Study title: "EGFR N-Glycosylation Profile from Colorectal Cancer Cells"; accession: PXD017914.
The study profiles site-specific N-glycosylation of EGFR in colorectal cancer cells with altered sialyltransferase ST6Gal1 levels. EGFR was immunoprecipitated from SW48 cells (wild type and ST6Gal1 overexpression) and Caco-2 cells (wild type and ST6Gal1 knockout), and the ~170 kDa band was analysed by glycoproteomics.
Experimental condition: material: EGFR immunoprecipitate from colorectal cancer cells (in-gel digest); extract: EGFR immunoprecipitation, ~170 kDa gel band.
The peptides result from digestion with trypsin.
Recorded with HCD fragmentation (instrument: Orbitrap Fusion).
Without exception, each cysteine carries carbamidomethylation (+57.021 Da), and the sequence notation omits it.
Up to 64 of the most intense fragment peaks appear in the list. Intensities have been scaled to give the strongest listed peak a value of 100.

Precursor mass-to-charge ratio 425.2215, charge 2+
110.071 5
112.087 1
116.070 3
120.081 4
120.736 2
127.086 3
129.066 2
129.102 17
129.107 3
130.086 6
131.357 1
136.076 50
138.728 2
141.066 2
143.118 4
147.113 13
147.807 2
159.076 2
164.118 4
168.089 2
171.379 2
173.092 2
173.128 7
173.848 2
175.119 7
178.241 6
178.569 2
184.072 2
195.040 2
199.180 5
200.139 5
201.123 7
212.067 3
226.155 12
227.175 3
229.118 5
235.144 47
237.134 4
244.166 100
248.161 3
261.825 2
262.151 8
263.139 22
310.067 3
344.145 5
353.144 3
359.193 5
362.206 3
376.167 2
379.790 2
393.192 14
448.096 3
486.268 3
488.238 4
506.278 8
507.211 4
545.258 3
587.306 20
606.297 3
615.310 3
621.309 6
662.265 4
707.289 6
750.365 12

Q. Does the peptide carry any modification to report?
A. Modifications to report: none.

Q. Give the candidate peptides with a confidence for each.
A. VYVEDPK
P(correct): 0.99
Could also be: none

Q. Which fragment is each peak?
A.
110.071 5 n/a
112.087 1 n/a
116.070 3 n/a
120.081 4 n/a
120.736 2 n/a
127.086 3 n/a
129.066 2 n/a
129.102 17 y1-H2O
129.107 3 n/a
130.086 6 y1-NH3
131.357 1 n/a
136.076 50 Y immonium
138.728 2 n/a
141.066 2 n/a
143.118 4 n/a
147.113 13 y1
147.807 2 n/a
159.076 2 n/a
164.118 4 n/a
168.089 2 n/a
171.379 2 n/a
173.092 2 n/a
173.128 7 n/a
173.848 2 n/a
175.119 7 n/a
178.241 6 n/a
178.569 2 n/a
184.072 2 n/a
195.040 2 n/a
199.180 5 n/a
200.139 5 n/a
201.123 7 VE-CO internal
212.067 3 n/a
226.155 12 y2-H2O
227.175 3 n/a
229.118 5 VE internal
235.144 47 a2
237.134 4 n/a
244.166 100 y2
248.161 3 n/a
261.825 2 n/a
262.151 8 n/a
263.139 22 b2
310.067 3 n/a
344.145 5 VED internal
353.144 3 n/a
359.193 5 y3
362.206 3 b3
376.167 2 n/a
379.790 2 n/a
393.192 14 n/a
448.096 3 n/a
486.268 3 n/a
488.238 4 y4
506.278 8 n/a
507.211 4 YVED internal
545.258 3 n/a
587.306 20 y5
606.297 3 n/a
615.310 3 n/a
621.309 6 n/a
662.265 4 n/a
707.289 6 n/a
750.365 12 y6

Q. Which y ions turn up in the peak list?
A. y1, y2, y3, y4, y5 and y6.